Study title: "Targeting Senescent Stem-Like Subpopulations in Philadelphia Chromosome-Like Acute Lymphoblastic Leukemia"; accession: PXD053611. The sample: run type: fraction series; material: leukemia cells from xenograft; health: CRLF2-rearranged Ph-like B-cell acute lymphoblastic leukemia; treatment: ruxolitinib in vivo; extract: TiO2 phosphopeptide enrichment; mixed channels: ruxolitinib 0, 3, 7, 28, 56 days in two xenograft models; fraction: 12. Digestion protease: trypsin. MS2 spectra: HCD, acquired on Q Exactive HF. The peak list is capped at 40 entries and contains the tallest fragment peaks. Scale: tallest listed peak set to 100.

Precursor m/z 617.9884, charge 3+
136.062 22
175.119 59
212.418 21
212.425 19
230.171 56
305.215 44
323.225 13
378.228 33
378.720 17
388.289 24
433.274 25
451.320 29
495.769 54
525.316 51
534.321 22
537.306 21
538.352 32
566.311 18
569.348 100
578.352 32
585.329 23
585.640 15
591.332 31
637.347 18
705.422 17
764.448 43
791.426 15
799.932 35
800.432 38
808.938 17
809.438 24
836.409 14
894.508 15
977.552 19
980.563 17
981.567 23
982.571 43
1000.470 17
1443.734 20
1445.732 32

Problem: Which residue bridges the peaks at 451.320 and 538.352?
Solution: Difference 87.032, in line with serine (S) (residue mass 87.032).

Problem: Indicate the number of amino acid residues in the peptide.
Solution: 11 residues in total.

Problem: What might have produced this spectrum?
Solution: [+304.2071]-SSSAQRS[+79.9663]PESK[+304.2071] 0.99

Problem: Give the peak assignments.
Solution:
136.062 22 ?
175.119 59 ?
212.418 21 ?
212.425 19 ?
230.171 56 ?
305.215 44 tag ion
323.225 13 ?
378.228 33 ?
378.720 17 ?
388.289 24 ?
433.274 25 ?
451.320 29 y1
495.769 54 b7-98^2+
525.316 51 ?
534.321 22 ?
537.306 21 ?
538.352 32 y2
566.311 18 b3
569.348 100 ?
578.352 32 ?
585.329 23 precursor-98^3+
585.640 15 ?
591.332 31 ?
637.347 18 b4
705.422 17 ?
764.448 43 y4
791.426 15 ?
799.932 35 ?
800.432 38 ?
808.938 17 ?
809.438 24 ?
836.409 14 ?
894.508 15 ?
977.552 19 ?
980.563 17 ?
981.567 23 ?
982.571 43 ?
1000.470 17 ?
1443.734 20 ?
1445.732 32 ?

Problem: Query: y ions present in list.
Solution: y1, y2 and y4.

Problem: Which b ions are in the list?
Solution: b3 and b4.

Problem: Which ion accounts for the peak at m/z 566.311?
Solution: m/z 566.311 is due to b3, that is, the first 3 residues (SSS), charge 1+.

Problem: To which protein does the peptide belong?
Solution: Cell division control protein 6 homolog (Cdc6, O89033), residues 123 to 133.